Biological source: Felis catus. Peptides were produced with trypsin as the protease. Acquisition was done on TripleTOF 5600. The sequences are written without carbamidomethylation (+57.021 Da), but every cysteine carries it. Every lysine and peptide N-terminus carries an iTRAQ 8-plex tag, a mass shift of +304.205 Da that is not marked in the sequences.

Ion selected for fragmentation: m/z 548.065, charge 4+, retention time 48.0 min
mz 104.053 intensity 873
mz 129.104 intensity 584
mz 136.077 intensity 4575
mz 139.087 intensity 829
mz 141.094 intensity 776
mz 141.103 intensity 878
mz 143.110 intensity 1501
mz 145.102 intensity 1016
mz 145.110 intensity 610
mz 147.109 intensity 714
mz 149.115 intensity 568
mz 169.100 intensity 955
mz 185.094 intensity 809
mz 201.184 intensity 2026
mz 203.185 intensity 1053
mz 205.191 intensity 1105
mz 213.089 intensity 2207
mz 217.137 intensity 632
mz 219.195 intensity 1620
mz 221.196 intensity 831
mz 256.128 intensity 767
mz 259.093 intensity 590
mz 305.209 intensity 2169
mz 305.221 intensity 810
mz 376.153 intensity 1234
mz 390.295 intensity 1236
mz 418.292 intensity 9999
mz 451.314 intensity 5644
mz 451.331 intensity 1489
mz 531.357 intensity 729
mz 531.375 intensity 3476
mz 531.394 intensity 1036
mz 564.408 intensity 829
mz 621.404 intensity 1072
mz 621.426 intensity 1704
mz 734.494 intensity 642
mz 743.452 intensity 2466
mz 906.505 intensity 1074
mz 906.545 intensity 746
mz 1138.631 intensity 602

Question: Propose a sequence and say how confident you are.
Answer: ILPDYYSPAMLGLK (prob. 0.99)

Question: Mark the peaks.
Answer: 104.05 (imm. M) | 136.08 (imm. Y) | 256.13 (internal SPA) | 305.21 (whole tag) | 390.30 (a1) | 418.29 (b1) | 451.31 (y1) | 531.38 (b2) | 734.49 (y4) | 743.45 (b4)

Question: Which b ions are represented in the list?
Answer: b1, b2 and b4.

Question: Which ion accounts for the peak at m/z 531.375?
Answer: Peak m/z 531.375 -> b2: the first 2 residues (IL), charge 1+.